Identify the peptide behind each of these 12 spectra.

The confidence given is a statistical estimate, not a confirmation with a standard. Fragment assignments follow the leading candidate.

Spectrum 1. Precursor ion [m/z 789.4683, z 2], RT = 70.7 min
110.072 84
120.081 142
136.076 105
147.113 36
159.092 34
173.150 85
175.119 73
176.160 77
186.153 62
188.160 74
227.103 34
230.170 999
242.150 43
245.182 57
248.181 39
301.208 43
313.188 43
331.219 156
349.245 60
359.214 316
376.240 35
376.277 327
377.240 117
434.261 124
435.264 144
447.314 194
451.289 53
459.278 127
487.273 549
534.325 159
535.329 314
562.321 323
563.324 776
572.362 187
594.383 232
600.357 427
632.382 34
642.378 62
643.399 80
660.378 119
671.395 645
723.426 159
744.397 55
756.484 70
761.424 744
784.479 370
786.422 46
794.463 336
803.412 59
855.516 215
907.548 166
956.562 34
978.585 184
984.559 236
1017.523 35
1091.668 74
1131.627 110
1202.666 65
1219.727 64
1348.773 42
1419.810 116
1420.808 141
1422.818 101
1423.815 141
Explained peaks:
376.277: y1 +K[TMT6plex]
447.314: y2 +A
594.383: y3 +F
723.426: y4 +E
794.463: y5 +A
907.548: y6 +I
978.585: y7 +A
1091.668: y8 +L
1219.727: y9 +Q
359.214: b1 +[TMT6plex]-E
487.273: b2 +Q
600.357: b3 +L
671.395: b4 +A
784.479: b5 +I
855.516: b6 +A
984.559: b7 +E
1131.627: b8 +F
1202.666: b9 +A
331.219: a1
459.278: a2
572.362: a3
643.399: a4
756.484: a5
956.562: a7
242.150: internal QL
313.188: internal QLA
120.081: immonium F
230.170: intact tag
Interpretation: [TMT6plex]-EQLAIAEFAK[TMT6plex], almost certain, 99%
Mods: a TMT 6/10/11-plex tag on the N-terminus and a TMT 6/10/11-plex tag on K10
Theoretical neutral mass: 1576.9230 Da
Cleavages seen: 9 of 9
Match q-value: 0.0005

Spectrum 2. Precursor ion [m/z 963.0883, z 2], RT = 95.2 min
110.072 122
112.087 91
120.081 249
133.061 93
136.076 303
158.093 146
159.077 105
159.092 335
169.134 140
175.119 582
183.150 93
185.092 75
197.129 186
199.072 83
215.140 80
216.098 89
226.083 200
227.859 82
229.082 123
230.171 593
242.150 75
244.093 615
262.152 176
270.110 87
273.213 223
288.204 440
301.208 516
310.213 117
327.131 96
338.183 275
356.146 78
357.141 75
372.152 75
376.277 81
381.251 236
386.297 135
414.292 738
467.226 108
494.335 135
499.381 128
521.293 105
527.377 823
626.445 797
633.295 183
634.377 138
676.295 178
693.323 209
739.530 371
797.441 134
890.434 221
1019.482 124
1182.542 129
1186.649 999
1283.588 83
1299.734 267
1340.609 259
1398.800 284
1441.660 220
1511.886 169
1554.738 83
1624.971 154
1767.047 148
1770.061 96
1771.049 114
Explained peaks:
175.119: y1 +R
338.183: y2 +Y
467.226: y3 +E
693.323: y5 +PE
1186.649: y10
1299.734: y11 +I
1398.800: y12 +V
1511.886: y13 +I
1624.971: y14 +L
301.208: b1 +[TMT6plex]-A
414.292: b2 +L
527.377: b3 +I
626.445: b4 +V
739.530: b5 +I
158.093: y1-NH3
676.295: y5-NH3
273.213: a1
386.297: a2
499.381: a3
169.134: internal PV-CO
197.129: internal PV
310.213: internal VIP
356.146: internal PEE
381.251: internal PVLA
494.335: internal PVLAI
112.087: immonium R-NH3
136.076: immonium Y
230.171: intact tag
Interpretation: [TMT6plex]-ALIVIPVLAIPEEYR, almost certain, 99%
Mods: a TMT 6/10/11-plex tag on the N-terminus
Theoretical neutral mass: 1924.1600 Da
Cleavages seen: 9 of 14
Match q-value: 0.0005

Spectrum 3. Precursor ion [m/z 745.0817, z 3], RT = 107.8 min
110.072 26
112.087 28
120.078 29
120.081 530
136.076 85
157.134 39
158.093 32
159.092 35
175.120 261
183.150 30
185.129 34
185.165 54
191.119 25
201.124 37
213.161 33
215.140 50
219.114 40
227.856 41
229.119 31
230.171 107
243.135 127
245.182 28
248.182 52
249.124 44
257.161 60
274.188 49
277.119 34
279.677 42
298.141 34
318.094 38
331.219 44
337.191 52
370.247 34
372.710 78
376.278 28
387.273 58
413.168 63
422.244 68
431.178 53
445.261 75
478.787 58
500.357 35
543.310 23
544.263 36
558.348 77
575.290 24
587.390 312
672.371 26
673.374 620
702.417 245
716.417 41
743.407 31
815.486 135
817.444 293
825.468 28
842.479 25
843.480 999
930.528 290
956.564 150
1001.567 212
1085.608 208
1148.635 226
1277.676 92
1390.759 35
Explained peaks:
175.120: y1 +R
274.188: y2 +V
387.273: y3 +L
500.357: y4 +L
587.390: y5 +S
702.417: y6 +D
817.444: y7 +D
930.528: y8 +I
1001.567: y9 +A
1148.635: y10 +F
1277.676: y11 +E
1390.759: y12 +I
331.219: b1 +[TMT6plex]-T
445.261: b2 +N
558.348: b3 +L
673.374: b4 +D
843.480: b6 +AV
956.564: b7 +I
1085.608: b8 +E
158.093: y1-NH3
257.161: y2-NH3
370.247: y3-NH3
825.468: b6-H2O
815.486: a6
157.134: internal AI-CO
185.129: internal AI
185.165: internal VI-CO
191.119: internal FA-CO
201.124: internal SL
213.161: internal VI
215.140: internal IE-CO
219.114: internal FA
229.119: internal LD
243.135: internal IE
249.124: internal EF-CO
277.119: internal EF
318.094: internal DDS
431.178: internal IDDS
112.087: immonium R-NH3
120.081: immonium F
230.171: intact tag
Interpretation: [TMT6plex]-TNLDAVIEFAIDDSLLVR, almost certain, 99%
Mods: a TMT 6/10/11-plex tag on the N-terminus
Theoretical neutral mass: 2232.2205 Da
Cleavages seen: 16 of 17
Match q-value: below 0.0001

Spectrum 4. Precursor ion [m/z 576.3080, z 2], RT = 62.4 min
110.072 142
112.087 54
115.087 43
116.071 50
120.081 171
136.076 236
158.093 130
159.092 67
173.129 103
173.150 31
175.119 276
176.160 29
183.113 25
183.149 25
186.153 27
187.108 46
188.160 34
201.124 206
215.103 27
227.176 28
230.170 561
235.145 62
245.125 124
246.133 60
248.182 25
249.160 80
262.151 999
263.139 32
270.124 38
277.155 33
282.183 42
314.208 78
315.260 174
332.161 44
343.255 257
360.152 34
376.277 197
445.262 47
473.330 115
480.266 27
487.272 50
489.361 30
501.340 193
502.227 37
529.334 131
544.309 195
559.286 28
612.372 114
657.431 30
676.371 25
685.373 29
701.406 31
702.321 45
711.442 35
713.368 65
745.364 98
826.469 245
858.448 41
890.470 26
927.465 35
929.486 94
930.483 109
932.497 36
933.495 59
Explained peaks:
175.119: y1 +R
262.151: y2 +S
343.255: b1 +[TMT6plex]-I
529.334: b2 +W
676.371: b3 +M[Oxidation]
890.470: b5 +VD
158.093: y1-NH3
245.125: y2-NH3
360.152: y3-NH3
559.286: y5-CH4SO
745.364: y6-CH4SO
612.372: b3-CH4SO
711.442: b4-CH4SO
826.469: b5-CH4SO
315.260: a1
501.340: a2
544.309: precursor-CH4SO²⁺
112.087: immonium R-NH3
159.092: immonium W
230.170: intact tag
Interpretation: [TMT6plex]-IWM[Oxidation]VDSR, almost certain, 98%
Mods: a TMT 6/10/11-plex tag on the N-terminus and oxidation on M3
Theoretical neutral mass: 1150.6008 Da
Cleavages seen: 5 of 6
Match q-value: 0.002

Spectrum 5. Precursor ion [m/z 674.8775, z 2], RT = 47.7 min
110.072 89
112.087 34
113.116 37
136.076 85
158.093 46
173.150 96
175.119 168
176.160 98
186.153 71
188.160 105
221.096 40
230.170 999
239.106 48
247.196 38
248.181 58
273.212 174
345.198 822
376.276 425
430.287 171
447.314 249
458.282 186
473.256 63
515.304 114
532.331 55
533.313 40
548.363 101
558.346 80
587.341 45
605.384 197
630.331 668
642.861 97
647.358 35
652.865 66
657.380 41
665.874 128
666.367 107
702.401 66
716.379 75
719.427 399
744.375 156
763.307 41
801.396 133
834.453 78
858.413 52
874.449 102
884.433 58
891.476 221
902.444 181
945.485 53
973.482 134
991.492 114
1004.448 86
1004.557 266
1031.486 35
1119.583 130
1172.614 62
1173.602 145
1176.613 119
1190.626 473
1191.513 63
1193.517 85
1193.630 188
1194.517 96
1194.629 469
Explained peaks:
376.276: y1 +K[TMT6plex]
447.314: y2 +A
548.363: y3 +T
605.384: y4 +G
719.427: y5 +N
834.453: y6 +D
891.476: y7 +G
1004.557: y8 +L
345.198: b1 +[TMT6plex]-D
458.282: b2 +L
515.304: b3 +G
630.331: b4 +D
744.375: b5 +N
801.396: b6 +G
902.444: b7 +T
973.482: b8 +A
702.401: y5-NH3
874.449: y7-NH3
884.433: b7-H2O
430.287: a2
716.379: a5
945.485: a8
665.874: precursor-H2O²⁺
666.367: precursor-NH3²⁺
230.170: intact tag
Interpretation: [TMT6plex]-DLGDNGTAK[TMT6plex], almost certain, 99%
Mods: a TMT 6/10/11-plex tag on the N-terminus and a TMT 6/10/11-plex tag on K9
Theoretical neutral mass: 1347.7400 Da
Cleavages seen: 8 of 8
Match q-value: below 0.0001

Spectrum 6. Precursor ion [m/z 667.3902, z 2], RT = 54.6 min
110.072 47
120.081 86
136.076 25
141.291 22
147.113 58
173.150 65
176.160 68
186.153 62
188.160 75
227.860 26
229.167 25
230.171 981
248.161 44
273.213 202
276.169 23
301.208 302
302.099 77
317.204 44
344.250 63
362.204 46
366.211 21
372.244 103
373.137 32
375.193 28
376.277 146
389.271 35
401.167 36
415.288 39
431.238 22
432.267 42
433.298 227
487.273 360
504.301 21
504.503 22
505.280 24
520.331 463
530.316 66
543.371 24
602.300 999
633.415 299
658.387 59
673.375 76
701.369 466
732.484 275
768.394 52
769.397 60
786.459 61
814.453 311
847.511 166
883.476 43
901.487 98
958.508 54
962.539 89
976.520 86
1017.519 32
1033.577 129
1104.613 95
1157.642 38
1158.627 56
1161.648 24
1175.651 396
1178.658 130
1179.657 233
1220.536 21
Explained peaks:
376.277: y1 +K[TMT6plex]
433.298: y2 +G
520.331: y3 +S
633.415: y4 +I
732.484: y5 +V
847.511: y6 +D
962.539: y7 +D
1033.577: y8 +A
301.208: b1 +[TMT6plex]-A
372.244: b2 +A
487.273: b3 +D
602.300: b4 +D
701.369: b5 +V
814.453: b6 +I
901.487: b7 +S
958.508: b8 +G
415.288: y2-H2O
883.476: b7-H2O
273.213: a1
344.250: a2
673.375: a5
786.459: a6
658.387: precursor-H2O²⁺
302.099: internal ADD
401.167: internal ADDV
230.171: intact tag
Interpretation: [TMT6plex]-AADDVISGK[TMT6plex], almost certain, 99%
Mods: a TMT 6/10/11-plex tag on the N-terminus and a TMT 6/10/11-plex tag on K9
Theoretical neutral mass: 1332.7655 Da
Cleavages seen: 8 of 8
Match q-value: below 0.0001

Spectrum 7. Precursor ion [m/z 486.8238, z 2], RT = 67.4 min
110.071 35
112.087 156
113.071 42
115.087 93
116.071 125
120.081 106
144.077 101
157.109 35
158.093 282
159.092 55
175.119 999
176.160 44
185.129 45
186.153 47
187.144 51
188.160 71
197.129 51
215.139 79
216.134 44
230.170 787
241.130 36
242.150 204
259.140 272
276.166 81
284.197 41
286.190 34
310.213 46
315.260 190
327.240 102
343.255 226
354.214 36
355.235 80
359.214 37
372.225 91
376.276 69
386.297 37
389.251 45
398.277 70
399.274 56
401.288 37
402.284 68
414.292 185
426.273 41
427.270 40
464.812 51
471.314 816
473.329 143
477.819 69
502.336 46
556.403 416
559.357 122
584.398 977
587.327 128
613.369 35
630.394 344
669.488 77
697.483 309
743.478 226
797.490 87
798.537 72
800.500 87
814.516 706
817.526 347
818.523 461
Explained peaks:
175.119: y1 +R
276.166: y2 +T
389.251: y3 +L
502.336: y4 +L
559.357: y5 +G
630.394: y6 +A
343.255: b1 +[TMT6plex]-L
414.292: b2 +A
471.314: b3 +G
584.398: b4 +L
697.483: b5 +L
798.537: b6 +T
157.109: y1-H2O
158.093: y1-NH3
259.140: y2-NH3
372.225: y3-NH3
613.369: y6-NH3
315.260: a1
386.297: a2
556.403: a4
669.488: a5
477.819: precursor-H2O²⁺
187.144: internal LT-CO
197.129: internal LT-H2O
215.139: internal LT
242.150: internal AGL
284.197: internal GLL
355.235: internal AGLL
112.087: immonium R-NH3
230.170: intact tag
Interpretation: [TMT6plex]-LAGLLTR, highly likely, 95%
Mods: a TMT 6/10/11-plex tag on the N-terminus
Theoretical neutral mass: 971.6331 Da
Cleavages seen: 6 of 6

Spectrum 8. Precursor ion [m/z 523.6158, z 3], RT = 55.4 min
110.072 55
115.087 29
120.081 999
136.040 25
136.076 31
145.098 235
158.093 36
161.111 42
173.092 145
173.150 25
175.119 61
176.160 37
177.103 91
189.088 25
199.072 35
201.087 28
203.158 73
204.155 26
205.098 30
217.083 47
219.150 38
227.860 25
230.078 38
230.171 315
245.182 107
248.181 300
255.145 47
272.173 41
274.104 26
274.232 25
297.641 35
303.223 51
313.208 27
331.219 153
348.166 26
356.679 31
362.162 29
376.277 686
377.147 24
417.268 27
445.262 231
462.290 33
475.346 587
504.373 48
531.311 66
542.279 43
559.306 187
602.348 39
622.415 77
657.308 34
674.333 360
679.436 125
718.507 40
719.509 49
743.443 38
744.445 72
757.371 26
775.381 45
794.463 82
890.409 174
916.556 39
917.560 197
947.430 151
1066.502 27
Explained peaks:
376.277: y1 +K[TMT6plex]
475.346: y2 +V
622.415: y3 +F
679.436: y4 +G
794.463: y5 +D
331.219: b1 +[TMT6plex]-T
445.262: b2 +N
559.306: b3 +N
674.333: b4 +D
775.381: b5 +T
890.409: b6 +D
947.430: b7 +G
542.279: b3-NH3
657.308: b4-NH3
757.371: b5-H2O
303.223: a1
417.268: a2
531.311: a3
177.103: internal GF-CO
189.088: internal DT-CO
199.072: internal DT-H2O
205.098: internal GF
217.083: internal DT
230.078: internal ND
274.104: internal TDG
120.081: immonium F
230.171: intact tag
Interpretation: [TMT6plex]-TNNDTDGFVK[TMT6plex], almost certain, 99%
Mods: a TMT 6/10/11-plex tag on the N-terminus and a TMT 6/10/11-plex tag on K10
Theoretical neutral mass: 1567.8248 Da
Cleavages seen: 9 of 9
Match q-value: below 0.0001

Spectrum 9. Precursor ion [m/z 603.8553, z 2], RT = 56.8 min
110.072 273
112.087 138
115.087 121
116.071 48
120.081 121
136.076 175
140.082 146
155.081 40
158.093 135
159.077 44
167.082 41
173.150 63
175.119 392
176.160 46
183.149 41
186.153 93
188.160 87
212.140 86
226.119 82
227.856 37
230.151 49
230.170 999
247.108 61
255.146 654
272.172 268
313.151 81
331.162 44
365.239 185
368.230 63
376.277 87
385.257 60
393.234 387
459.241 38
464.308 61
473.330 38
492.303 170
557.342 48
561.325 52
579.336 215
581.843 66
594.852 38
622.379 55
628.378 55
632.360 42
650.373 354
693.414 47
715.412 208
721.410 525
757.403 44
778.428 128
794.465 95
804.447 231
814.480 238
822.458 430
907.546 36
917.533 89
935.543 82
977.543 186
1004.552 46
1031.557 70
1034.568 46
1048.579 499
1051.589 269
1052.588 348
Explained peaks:
175.119: y1 +R
272.172: y2 +P
385.257: y3 +L
557.342: y5 +AT
628.378: y6 +A
715.412: y7 +S
814.480: y8 +V
393.234: b1 +[TMT6plex]-Y
492.303: b2 +V
579.336: b3 +S
650.373: b4 +A
721.410: b5 +A
822.458: b6 +T
935.543: b7 +L
158.093: y1-NH3
255.146: y2-NH3
368.230: y3-NH3
561.325: b3-H2O
632.360: b4-H2O
804.447: b6-H2O
917.533: b7-H2O
365.239: a1
464.308: a2
622.379: a4
693.414: a5
794.465: a6
907.546: a7
594.852: precursor-H2O²⁺
159.077: internal SA
331.162: internal SAAT
112.087: immonium R-NH3
136.076: immonium Y
230.170: intact tag
Interpretation: [TMT6plex]-YVSAATLPR, almost certain, 99%
Mods: a TMT 6/10/11-plex tag on the N-terminus
Theoretical neutral mass: 1205.6971 Da
Cleavages seen: 8 of 8
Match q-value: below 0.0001

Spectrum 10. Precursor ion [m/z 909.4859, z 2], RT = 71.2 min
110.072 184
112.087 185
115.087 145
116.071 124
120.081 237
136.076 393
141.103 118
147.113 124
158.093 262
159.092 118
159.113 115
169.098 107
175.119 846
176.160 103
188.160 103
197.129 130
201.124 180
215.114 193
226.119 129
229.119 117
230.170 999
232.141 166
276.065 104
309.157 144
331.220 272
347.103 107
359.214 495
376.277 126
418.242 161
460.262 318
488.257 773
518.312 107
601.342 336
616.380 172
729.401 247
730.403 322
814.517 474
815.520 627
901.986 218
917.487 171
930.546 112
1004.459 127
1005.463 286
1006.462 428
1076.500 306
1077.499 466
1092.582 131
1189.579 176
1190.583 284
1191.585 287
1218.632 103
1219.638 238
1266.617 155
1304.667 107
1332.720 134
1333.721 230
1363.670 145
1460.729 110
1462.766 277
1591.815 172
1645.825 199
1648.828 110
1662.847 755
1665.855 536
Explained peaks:
175.119: y1 +R
232.141: y2 +G
418.242: y4 +SV
814.517: y8
359.214: b1 +[TMT6plex]-E
488.257: b2 +E
601.342: b3 +I
729.401: b4 +Q
1004.459: b6 +C[Carbamidomethyl]D
158.093: y1-NH3
215.114: y2-NH3
331.220: a1
460.262: a2
347.103: internal C[Carbamidomethyl]DA
112.087: immonium R-NH3
230.170: intact tag
Interpretation: [TMT6plex]-EEIQC[Carbamidomethyl]DALLVSVGR, almost certain, 99%
Mods: a TMT 6/10/11-plex tag on the N-terminus and carbamidomethylation on C5
Theoretical neutral mass: 1816.9556 Da
Cleavages seen: 8 of 13
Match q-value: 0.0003

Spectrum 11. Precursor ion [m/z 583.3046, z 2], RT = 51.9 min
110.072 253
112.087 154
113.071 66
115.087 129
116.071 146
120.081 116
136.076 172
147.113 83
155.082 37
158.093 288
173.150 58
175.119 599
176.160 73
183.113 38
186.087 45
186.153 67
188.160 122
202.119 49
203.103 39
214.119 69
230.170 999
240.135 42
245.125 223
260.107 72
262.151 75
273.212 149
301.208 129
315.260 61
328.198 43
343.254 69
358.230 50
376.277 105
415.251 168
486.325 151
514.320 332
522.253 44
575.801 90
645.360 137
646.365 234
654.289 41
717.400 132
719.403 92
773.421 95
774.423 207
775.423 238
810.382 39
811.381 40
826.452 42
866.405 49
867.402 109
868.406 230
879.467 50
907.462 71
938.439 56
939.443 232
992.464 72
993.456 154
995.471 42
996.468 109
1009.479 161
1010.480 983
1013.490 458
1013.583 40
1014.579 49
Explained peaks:
175.119: y1 +R
262.151: y2 +S
301.208: b1 +[TMT6plex]-A
358.230: b2 +G
415.251: b3 +G
514.320: b4 +V
645.360: b5 +M
773.421: b7 +AG
158.093: y1-NH3
245.125: y2-NH3
273.212: a1
486.325: a4
214.119: internal GGV
260.107: internal MAG
112.087: immonium R-NH3
230.170: intact tag
Interpretation: [TMT6plex]-AGGVMAGMSR, almost certain, 99%
Mods: a TMT 6/10/11-plex tag on the N-terminus
Theoretical neutral mass: 1164.5946 Da
Cleavages seen: 8 of 9
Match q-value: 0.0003

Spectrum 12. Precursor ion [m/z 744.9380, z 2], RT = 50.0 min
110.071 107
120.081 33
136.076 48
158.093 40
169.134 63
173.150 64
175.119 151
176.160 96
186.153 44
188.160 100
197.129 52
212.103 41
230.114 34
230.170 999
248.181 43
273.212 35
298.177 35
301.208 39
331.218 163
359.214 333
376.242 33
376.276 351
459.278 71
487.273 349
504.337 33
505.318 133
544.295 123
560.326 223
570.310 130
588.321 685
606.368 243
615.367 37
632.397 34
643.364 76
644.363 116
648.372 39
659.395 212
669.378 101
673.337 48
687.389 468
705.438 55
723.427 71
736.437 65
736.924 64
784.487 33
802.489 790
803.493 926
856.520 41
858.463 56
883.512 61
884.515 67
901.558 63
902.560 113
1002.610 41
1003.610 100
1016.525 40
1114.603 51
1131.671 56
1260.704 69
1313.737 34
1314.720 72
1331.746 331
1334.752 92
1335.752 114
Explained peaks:
376.276: y1 +K[TMT6plex]
505.318: y2 +E
606.368: y3 +T
705.438: y4 +V
802.489: y5 +P
901.558: y6 +V
1002.610: y7 +T
359.214: b1 +[TMT6plex]-E
487.273: b2 +Q
588.321: b3 +T
687.389: b4 +V
883.512: b6 +PV
570.310: b3-H2O
669.378: b4-H2O
331.218: a1
459.278: a2
560.326: a3
659.395: a4
169.134: internal VP-CO
197.129: internal VP
212.103: internal QT-H2O
230.114: internal QT
298.177: internal TVP
230.170: intact tag
884.515: b6 isotope
Interpretation: [TMT6plex]-EQTVPVTEK[TMT6plex], almost certain, 99%
Mods: a TMT 6/10/11-plex tag on the N-terminus and a TMT 6/10/11-plex tag on K9
Theoretical neutral mass: 1487.8601 Da
Cleavages seen: 8 of 8
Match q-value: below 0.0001

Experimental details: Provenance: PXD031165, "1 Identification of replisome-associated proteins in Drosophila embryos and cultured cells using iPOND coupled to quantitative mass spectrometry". Organism of origin: Drosophila melanogaster. Sample conditions: extract: iPOND streptavidin pull-down of EdU-labelled nascent chromatin; multiplexed conditions: EdU pulse and thymidine chase replicates. Digestion protease: trypsin. MS2 fragmentation method: HCD.